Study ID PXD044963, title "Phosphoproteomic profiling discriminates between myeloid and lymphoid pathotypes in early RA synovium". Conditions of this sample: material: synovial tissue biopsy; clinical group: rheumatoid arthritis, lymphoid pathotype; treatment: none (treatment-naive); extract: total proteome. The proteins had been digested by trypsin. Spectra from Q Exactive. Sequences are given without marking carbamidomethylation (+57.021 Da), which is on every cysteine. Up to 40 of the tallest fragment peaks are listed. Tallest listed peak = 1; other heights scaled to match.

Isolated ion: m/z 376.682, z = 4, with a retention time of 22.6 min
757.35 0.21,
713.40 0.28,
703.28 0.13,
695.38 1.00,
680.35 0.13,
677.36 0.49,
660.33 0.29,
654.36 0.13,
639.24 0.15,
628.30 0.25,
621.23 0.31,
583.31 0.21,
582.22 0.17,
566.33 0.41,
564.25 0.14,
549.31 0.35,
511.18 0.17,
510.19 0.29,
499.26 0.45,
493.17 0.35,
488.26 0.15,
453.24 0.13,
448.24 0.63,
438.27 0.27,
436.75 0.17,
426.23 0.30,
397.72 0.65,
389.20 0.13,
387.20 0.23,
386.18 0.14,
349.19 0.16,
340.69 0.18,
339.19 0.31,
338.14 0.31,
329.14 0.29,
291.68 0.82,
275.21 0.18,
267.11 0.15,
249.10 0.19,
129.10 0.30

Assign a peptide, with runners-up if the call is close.
AQ(deam)HEDQVEQYKK (prob. 90%)

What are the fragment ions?
129.10 is y(1)-H2O+ | 275.21 is y(2)+ | 338.14 is b(3)+ | 339.19 is y(5)-H2O++ | 397.72 is y(6)++ | 438.27 is y(3)+ | 453.24 is y(7)-NH3++ | 510.19 is internal HEDQ | 511.18 is internal Q(deam)HED | 566.33 is y(4)+ | 582.22 is b(5)+ | 677.36 is y(5)-H2O+ | 695.38 is y(5)+

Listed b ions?
b3 and b5.

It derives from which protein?
Prelamin-A/C (LMNA, P02545), residues 250 to 261.

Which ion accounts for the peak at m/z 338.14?
m/z 338.14: b(3)+, the first 3 residues (AQH), charge 1+.